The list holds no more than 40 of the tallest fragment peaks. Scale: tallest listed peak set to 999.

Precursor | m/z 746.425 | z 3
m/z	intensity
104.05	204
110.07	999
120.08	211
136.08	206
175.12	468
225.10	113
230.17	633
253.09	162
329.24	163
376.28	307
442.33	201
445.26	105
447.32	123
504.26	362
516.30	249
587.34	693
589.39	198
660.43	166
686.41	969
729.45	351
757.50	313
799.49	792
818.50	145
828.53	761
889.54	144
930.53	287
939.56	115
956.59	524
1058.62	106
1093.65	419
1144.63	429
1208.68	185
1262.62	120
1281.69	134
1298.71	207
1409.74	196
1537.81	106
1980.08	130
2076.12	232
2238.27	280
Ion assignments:
175.12 → y1 +R
757.50 → y7
828.53 → y8 +A
956.59 → y9 +Q
1093.65 → y10 +H
1208.68 → y11 +D
445.26 → b2 +[+229.1629]-SQ
516.30 → b3 +A
587.34 → b4 +A
686.41 → b5 +V
799.49 → b6 +L
930.53 → b7 +M
1144.63 → b9 +VD
1281.69 → b10 +H
1409.74 → b11 +Q
1537.81 → b13 +AG
939.56 → y9-NH3
225.10 → int(DH-CO)
253.09 → int(DH)
104.05 → imm(M)
110.07 → imm(H)
230.17 → tag ion
Likeliest peptide: [+229.1629]-SQAAVLMVDHQAGLLSLVR [99%]
Elemental formula: C95[13C]4H170N27[15N]O28S
Calculated monoisotopic mass: 2236.2565 Da
Explained intensity: 71%
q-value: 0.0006
Neutral mass: 2236.253 Da
Order taken from the database: S1-Q2, L14-V18

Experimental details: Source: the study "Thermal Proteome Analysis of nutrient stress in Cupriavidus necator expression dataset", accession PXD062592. Species: Cupriavidus necator H16. The enzyme used for digestion was trypsin. Acquisition was done on Q Exactive. Peaks come from MaxQuant's processed lists, in which most multiply charged fragments are given as 1+.